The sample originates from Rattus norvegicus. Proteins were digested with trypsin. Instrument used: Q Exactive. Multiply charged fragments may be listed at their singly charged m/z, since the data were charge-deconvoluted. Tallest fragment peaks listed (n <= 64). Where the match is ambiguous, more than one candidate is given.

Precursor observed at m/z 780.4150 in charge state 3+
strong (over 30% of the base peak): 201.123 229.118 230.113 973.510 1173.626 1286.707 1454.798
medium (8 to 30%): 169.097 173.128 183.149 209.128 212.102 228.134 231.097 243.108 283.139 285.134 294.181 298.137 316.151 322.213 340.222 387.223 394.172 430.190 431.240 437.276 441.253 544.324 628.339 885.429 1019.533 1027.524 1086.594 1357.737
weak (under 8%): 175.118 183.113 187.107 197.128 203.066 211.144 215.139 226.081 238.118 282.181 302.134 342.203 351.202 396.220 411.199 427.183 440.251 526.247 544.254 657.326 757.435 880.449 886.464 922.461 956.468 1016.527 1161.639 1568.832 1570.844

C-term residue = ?
Lysine [K].

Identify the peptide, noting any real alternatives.
#1 VELSDVQNPAISISENVLHFK 99%

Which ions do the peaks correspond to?
169.097	PA internal
201.123	a2
203.066	SD internal
212.102	NP internal
228.134	VQ internal
229.118	b2
243.108	QN internal
282.181	PAI internal
283.139	NPA internal
285.134	HF internal
294.181	y2
298.137	LSD-H2O internal
302.134	SDV internal
316.151	LSD internal
342.203	b3
396.220	NPAI internal
411.199	QNPA internal
430.190	SDVQ internal
431.240	y3
526.247	b5-H2O
544.324	y4
757.435	y6
885.429	b8
973.510	y8
1086.594	y9
1173.626	y10
1286.707	y11
1357.737	y12
1454.798	y13
1568.832	y14

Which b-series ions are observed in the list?
b2, b3 and b8.

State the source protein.
Very-long-chain (3R)-3-hydroxyacyl-CoA dehydratase (Hacd3, A6J5D7), residues 23 to 43.